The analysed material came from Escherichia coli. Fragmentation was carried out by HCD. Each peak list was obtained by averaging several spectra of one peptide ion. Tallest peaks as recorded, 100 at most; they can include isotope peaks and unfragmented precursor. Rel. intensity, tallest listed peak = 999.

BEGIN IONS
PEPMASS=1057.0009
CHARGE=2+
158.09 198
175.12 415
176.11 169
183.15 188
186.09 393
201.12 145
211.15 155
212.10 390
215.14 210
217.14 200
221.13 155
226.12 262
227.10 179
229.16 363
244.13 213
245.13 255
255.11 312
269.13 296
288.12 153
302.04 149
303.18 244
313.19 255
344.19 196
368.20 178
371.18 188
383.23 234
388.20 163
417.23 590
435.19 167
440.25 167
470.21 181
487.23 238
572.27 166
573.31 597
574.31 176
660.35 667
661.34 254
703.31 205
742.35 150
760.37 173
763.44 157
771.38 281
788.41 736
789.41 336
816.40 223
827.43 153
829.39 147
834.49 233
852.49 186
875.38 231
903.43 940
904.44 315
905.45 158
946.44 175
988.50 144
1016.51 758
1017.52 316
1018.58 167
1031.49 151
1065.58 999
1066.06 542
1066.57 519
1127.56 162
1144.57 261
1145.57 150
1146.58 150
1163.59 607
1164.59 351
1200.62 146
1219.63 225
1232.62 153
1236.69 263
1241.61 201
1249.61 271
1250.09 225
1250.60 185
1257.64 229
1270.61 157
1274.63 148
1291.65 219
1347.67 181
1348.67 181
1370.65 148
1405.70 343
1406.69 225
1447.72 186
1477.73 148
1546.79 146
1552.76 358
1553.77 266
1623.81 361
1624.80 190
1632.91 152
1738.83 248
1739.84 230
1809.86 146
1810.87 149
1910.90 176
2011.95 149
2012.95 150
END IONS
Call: TTTADAFNQFLDQSGVNQR [99%]
PTMs: none | Molecular formula: C89H137N27O33 | Calculated monoisotopic mass: 2111.9872 Da | Explained intensity: 46% | Bonds covered: 17 of 18
Annotation:
- 158.09: y1-NH3
- 175.12: y1
- 226.12: internal SGV-H2O
- 244.13: internal SGV
- 288.12: internal TAD
- 303.18: y2
- 417.23: y3
- 573.31: y5
- 574.31: y5 13C
- 660.35: y6
- 661.34: y6 13C
- 771.38: y7-NH3
- 788.41: y7
- 789.41: y7 13C
- 903.43: y8
- 904.44: y8 13C
- 905.45: y8 13C2
- 1016.51: y9
- 1017.52: y9 13C
- 1146.58: y10-NH3
- 1163.59: y10
- 1164.59: y10 13C
- 1274.63: y11-NH3
- 1291.65: y11
- 1405.70: y12
- 1406.69: y12 13C
- 1552.76: y13
- 1553.77: y13 13C
- 1623.81: y14
- 1624.80: y14 13C
- 1738.83: y15
- 1739.84: y15 13C
- 1809.86: y16
- 1810.87: y16 13C
- 1910.90: y17
- 2011.95: y18
- 2012.95: y18 13C